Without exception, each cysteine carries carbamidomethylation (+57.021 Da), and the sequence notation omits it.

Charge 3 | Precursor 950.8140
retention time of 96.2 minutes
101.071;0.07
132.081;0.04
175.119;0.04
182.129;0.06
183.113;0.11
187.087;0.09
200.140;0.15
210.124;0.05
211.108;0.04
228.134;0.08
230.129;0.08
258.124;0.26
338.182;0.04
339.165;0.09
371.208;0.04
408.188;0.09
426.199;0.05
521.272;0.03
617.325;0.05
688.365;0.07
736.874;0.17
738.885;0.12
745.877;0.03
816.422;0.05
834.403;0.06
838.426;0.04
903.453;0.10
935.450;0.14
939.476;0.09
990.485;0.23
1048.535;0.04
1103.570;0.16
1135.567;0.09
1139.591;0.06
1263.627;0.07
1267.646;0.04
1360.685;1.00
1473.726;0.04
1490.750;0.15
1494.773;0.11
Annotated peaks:
* 101.071 = immonium Q
* 200.140 = internal AK
* 228.134 = internal QV
* 736.874 = y13-H2O^2+
* 745.877 = y13^2+
* 834.403 = y7
* 935.450 = y8
* 1048.535 = y9
* 1135.567 = y10
* 1263.627 = y11
* 1473.726 = y13-NH3
* 1490.750 = y13
Shortlist:
- (pyro)-QAKQESTEYRRQVQSLTCEVDALK, 0.90
Chemical formula: C119H196N36O43S
Explained intensity: 25%
Protein: Vimentin (VIM, P08670)
Organism: Homo sapiens

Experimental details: This one is from Homo sapiens. Enzymatic digestion was performed using trypsin. Fragmentation used: HCD.